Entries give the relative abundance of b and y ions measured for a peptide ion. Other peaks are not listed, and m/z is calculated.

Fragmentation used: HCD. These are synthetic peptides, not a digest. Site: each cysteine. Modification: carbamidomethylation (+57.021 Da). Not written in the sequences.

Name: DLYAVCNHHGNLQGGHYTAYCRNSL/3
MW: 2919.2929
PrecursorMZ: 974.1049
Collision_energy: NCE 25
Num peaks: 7
392.182 1 b3
463.219 2 b4
887.397 2 b16++
905.918 2 y16++
974.448 100 y17++
984.457 1 y8
1180.014 2 y20++

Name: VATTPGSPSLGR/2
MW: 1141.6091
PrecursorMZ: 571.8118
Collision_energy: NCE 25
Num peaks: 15
171.113 10 b2
272.160 7 b3
337.185 5 y7++
373.208 10 b4
385.711 45 y8++
436.235 13 y9++
486.759 4 y10++
522.278 2 y11++
529.309 7 y5
616.341 2 y6
673.363 5 y7
770.416 100 y8
871.463 8 y9
972.511 9 y10
1043.548 2 y11

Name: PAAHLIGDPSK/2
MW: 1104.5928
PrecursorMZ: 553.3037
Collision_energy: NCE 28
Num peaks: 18
147.113 21 y1
169.097 5 b2
234.145 5 y2
240.134 12 b3
331.198 100 y3
377.193 15 b4
433.740 13 y8++
446.225 4 y4
469.259 20 y9++
490.277 16 b5
503.246 5 y5
504.777 5 y10++
603.361 16 b6
616.330 14 y6
729.414 23 y7
775.410 72 b8
866.473 15 y8
937.510 10 y9